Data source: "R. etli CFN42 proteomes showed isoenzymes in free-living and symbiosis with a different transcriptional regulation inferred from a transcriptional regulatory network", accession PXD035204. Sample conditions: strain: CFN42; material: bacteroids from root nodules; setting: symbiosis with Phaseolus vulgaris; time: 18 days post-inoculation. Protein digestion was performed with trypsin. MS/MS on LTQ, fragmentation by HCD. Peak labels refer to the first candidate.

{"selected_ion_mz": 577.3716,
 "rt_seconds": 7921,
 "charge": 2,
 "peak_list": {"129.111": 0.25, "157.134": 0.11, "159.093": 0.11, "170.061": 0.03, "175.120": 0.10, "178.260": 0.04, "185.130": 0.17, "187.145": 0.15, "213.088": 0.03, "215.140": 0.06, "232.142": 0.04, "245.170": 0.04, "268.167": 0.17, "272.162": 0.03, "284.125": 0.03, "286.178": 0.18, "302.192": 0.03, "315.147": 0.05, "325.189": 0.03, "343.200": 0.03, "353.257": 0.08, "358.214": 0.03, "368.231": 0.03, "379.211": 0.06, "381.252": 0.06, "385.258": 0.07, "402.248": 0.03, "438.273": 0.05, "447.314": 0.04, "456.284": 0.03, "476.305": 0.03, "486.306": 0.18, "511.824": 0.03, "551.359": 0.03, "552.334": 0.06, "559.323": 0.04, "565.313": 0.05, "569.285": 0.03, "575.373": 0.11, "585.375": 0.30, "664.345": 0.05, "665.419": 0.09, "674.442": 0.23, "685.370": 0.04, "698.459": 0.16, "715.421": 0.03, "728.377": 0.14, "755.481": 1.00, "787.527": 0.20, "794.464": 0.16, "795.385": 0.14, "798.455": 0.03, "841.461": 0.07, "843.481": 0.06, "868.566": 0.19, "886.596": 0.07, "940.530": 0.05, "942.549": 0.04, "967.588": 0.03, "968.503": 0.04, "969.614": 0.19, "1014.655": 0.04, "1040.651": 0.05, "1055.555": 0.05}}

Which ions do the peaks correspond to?
157.13 is a2 | 175.12 is y1 | 185.13 is b2 | 187.15 is internal-TI-CO | 215.14 is internal-TI | 268.17 is b3-H2O | 272.16 is internal-TIG | 286.18 is b3 | 343.20 is internal-ATIG | 368.23 is y3-NH3 | 381.25 is b4-H2O | 385.26 is y3 | 438.27 is b5-H2O | 456.28 is b5 | 476.31 is y9-H2O++ | 486.31 is y4 | 511.82 is y10-H2O++ | 551.36 is b6-H2O | 585.38 is y5 | 698.46 is y6 | 755.48 is y7 | 868.57 is y8 | 969.61 is y9 | 1040.65 is y10

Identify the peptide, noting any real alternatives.
LATIGLVTPLR (prob. 99%)
Likely also present: AGWLYYVAGR, 2+, precursor 578.30. Ions: 232.14 is y2 | 315.15 is b3 | 402.25 is y4 | 565.31 is y5 | 728.38 is y6 | 841.46 is y7